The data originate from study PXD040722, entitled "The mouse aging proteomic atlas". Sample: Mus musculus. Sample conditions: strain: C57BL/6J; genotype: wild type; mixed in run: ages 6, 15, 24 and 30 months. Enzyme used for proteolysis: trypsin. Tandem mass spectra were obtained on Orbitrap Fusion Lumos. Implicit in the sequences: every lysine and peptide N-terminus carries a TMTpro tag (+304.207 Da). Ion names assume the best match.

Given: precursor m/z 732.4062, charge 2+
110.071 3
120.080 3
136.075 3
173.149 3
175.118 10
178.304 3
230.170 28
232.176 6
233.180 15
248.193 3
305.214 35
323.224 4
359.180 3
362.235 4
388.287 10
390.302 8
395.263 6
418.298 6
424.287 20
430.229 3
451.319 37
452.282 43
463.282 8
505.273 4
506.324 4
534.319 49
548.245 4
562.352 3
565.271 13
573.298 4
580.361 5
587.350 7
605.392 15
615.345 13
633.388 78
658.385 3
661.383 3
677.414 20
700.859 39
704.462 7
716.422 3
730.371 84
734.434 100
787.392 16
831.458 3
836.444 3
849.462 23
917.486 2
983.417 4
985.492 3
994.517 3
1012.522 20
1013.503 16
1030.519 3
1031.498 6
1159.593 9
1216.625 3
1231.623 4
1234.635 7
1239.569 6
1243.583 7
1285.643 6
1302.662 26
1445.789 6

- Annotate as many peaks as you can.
  immonium F 120.080
immonium Y 136.075
cleaved tag 305.214
a1 424.287
y1 451.319
b1 452.282
y2-H2O 562.352
y2 580.361
a2 587.350
b2 615.345
y3 677.414
y4-H2O 716.422
b3 730.371
y4 734.434
b4 787.392
y5-H2O 831.458
y5 849.462
y6-H2O 994.517
y6 1012.522

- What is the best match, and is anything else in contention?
  FYDGPEK, probability 99%

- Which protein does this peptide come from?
  NADH dehydrogenase [ubiquinone] 1 beta subcomplex subunit 5, mitochondrial (Ndufb5, Q9CQH3), residues 125 to 131.